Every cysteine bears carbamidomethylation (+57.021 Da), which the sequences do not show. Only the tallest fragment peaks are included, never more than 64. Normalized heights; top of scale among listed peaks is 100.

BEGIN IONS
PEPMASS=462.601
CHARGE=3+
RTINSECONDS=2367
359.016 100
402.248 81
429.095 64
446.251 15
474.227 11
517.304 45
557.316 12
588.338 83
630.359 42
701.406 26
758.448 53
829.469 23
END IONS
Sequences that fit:
* LAAVAMAGLAAEGLK | 0.90
Modified residues: none | Elemental formula: C61H108N16O18S | Theoretical neutral mass: 1384.7748 Da | Explained intensity: 44% | Backbone bonds with an ion: 5 of 14 | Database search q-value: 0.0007 | Order not fixed by the main ion series: L1-M6, A11-K15
Assigned peaks: y5 517.304 | y6 588.338 | y7 701.406 | y8 758.448 | y9 829.469 | b6 557.316

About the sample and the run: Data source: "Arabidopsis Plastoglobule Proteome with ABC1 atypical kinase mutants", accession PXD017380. Derived from Arabidopsis thaliana. The protease used was trypsin. The instrument in this experiment was Q Exactive.